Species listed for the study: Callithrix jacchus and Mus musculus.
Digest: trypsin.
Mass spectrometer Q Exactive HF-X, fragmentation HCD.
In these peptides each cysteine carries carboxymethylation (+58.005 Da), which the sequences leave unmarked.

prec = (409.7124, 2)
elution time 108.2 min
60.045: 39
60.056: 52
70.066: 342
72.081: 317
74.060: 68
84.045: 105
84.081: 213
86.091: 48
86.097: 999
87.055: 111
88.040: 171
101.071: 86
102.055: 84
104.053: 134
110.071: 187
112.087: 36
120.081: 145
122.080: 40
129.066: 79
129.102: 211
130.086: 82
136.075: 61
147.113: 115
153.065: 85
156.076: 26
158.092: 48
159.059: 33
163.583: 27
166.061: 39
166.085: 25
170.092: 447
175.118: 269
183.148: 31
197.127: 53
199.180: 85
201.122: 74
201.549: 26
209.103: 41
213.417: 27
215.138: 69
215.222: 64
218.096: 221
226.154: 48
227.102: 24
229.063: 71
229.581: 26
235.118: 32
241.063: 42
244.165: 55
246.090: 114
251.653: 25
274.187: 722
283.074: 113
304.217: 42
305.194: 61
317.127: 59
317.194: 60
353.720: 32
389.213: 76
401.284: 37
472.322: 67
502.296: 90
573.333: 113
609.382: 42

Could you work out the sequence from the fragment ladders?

The precursor ion (m/z 409.7124, charge 2+) has a neutral mass of 817.410 Da.

From the C-terminus, the y series, with water plus one proton (19.018) as its origin:
y1 175.118: +156.100 = R
y2 274.187: +99.069 = V
y3 389.213: +115.026 = D
y4 502.296: +113.083 = L/I
y5 573.333: +71.037 = A
From the last y ion up to MH+: 245.08 = possibly M + N (order not shown)

We read the b series from the N-terminus, starting from a proton (1.007):
b2 246.090: +245.083 = possibly M + N (order not shown)
b3 317.127: +71.037 = A

Result: <gap 245.083>ALDVR, incomplete where a mass is shown. Read L as L or I.

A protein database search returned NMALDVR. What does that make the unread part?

245.083 Da is NM, whose residues add up to 245.083.
The peptide's calculated mass is 817.412 Da.

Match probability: 98%
Annotated peaks:
86.097,imm. L/I
274.187,y2
72.081,imm. V
175.118,y1
218.096,a2
88.040,imm. D
104.053,imm. M
246.090,b2
573.333,y5
87.055,a1
502.296,y4
389.213,y3
229.063,b2-NH3
317.127,b3
158.092,y1-NH3
112.087,imm. R-NH3
251.653,y4++